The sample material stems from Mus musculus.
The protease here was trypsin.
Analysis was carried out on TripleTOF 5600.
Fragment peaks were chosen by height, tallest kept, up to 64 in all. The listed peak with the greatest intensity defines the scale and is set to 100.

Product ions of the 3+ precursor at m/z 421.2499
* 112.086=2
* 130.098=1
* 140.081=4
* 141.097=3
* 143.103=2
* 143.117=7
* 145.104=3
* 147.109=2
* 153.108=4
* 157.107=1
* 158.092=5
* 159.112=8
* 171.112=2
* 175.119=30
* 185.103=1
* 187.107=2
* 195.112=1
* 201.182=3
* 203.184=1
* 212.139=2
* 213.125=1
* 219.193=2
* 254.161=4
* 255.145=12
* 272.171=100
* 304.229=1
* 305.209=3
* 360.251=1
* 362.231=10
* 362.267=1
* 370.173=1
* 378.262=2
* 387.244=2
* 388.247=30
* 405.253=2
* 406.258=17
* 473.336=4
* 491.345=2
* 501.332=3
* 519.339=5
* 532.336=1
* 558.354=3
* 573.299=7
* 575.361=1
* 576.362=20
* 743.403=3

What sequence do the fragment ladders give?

For precursor m/z 421.2499 and charge 3+: neutral mass 1260.728 Da.

y ladder as read from the C-terminus, with water plus a proton (19.018) as the base:
y1 175.119: +156.101 = R
y2 272.171: +97.052 = P
y 573.299: +301.128 = a gap of unknown composition
y 743.403: +170.104 = perhaps A + V, or G + L/I (order unknown)
Delta (MH+ - last y): 518.33 = perhaps L/I + T, after taking off the terminal +304.21 (order unknown)

We read the b series from the N-terminus, starting from a proton (1.007):
b1 406.258: +405.251 = T with the terminal +304.21
b2 519.339: +113.081 = L/I
b3 576.362: +57.023 = G

Between the cleavages of b 576.362 and y 573.299, by the precursor mass: 113.08 = L/I

Partial sequence: [iTRAQ8plex]-TLGL[gap 301.128]PR. L is written for L/I.

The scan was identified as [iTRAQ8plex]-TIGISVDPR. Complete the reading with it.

Gap 301.128 -> SVD (301.127)
Calculated mass 1260.734 Da; observed 1260.728 Da.

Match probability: 99%
Fragment ions: {"immonium R-NH3": 112.086, "internal IG-CO": 143.117, "y1-H2O": 157.107, "y1-NH3": 158.092, "internal SV-CO": 159.112, "internal IG": 171.112, "y1": 175.119, "internal SV": 187.107, "y2-H2O": 254.161, "y2-NH3": 255.145, "y2": 272.171, "y3-NH3": 370.173, "a1": 378.262, "b1": 406.258, "a2": 491.345, "b2-H2O": 501.332, "b2": 519.339, "b3-H2O": 558.354, "y5": 573.299, "b3": 576.362, "y7": 743.403}